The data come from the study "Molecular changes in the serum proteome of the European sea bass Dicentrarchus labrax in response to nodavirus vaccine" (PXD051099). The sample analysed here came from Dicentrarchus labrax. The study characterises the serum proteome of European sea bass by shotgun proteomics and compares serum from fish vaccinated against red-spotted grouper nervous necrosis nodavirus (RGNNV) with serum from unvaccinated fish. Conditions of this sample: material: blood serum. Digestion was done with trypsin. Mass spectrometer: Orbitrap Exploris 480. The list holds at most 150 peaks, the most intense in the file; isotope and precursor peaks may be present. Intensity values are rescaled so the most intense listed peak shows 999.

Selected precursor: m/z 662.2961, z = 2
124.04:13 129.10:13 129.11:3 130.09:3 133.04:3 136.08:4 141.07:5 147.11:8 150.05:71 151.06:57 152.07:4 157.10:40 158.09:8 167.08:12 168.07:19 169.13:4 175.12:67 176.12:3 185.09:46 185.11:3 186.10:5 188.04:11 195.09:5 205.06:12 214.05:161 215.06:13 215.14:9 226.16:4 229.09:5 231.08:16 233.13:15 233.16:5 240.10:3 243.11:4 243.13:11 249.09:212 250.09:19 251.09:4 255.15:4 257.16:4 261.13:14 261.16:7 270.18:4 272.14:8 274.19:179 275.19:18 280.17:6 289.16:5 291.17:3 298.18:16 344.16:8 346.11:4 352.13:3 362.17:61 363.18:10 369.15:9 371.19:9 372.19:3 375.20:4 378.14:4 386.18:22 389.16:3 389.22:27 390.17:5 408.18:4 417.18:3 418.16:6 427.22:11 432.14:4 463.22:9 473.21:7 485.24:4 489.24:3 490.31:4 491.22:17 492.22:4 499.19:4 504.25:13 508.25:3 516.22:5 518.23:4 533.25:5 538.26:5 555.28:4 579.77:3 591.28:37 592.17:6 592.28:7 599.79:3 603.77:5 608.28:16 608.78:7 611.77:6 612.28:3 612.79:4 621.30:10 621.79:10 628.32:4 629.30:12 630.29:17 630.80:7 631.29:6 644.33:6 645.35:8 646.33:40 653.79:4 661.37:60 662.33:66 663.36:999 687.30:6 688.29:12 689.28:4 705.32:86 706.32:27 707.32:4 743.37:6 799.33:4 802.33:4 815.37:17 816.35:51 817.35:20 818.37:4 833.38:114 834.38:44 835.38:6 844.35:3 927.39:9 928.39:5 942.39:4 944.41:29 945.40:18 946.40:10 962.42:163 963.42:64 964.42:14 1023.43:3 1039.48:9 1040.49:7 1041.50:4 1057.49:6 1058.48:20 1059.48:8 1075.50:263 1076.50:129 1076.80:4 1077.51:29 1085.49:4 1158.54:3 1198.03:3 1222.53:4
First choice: TM[Oxidation]LEQNSDDVR (prob. 99%)
Modifications: oxidation on M2
Elemental formula: C51H86N16O23S
Matched intensity: 50%
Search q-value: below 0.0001
Peaks accounted for:
- y1, 175.12
- y2, 274.19
- y3, 389.22
- y5, 591.28
- y6, 705.32
- y7, 833.38
- y8, 962.42
- y9, 1075.50
- y9^2+, 538.26
- y10, 1222.53
- y10^2+, 611.77
- b2, 249.09
- b3, 362.17
- b4, 491.22
- y1-NH3, 158.09
- y2-NH3, 257.16
- y3-NH3, 372.19
- y6-H2O, 687.30
- y6-NH3, 688.29
- y7-H2O, 815.37
- y7-NH3, 816.35
- y7-H2O^2+, 408.18
- y8-H2O, 944.41
- y9-H2O, 1057.49
- y9-NH3, 1058.48
- y10-CH4SO, 1158.54
- y10-CH4SO^2+, 579.77
- b2-CH4SO, 185.09
- b2-H2O, 231.08
- b3-CH4SO, 298.18
- b3-H2O, 344.16
- b4-CH4SO, 427.22
- b4-H2O, 473.21
- b5-CH4SO, 555.28
- a4, 463.22
- precursor-CH4SO^2+, 630.29
- precursor-NH3^2+, 653.79
- internal LE-CO, 215.14
- internal M[Oxidation]L-CO, 233.13
- internal QN, 243.11
- internal LE, 243.13
- internal M[Oxidation]L, 261.13
- internal LEQ, 371.19
- internal NSDD, 432.14
- internal M[Oxidation]LEQ, 518.23
- R immonium, 129.11
- y1 M+1, 176.12
- b2-CH4SO M+1, 186.10
- b2 M+1, 250.09
- y2 M+1, 275.19
- b3 M+1, 363.18
- b4 M+1, 492.22
- y5 M+1, 592.28
- y10^2+ M+1, 612.28
- y6 M+1, 706.32
- y6 M+2, 707.32
- y7-NH3 M+1, 817.35
- y7 M+1, 834.38
- y7 M+2, 835.38
- y8 M+1, 963.42
- y8 M+2, 964.42
- y9-NH3 M+1, 1059.48
- y9 M+1, 1076.50
- y9 M+2, 1077.51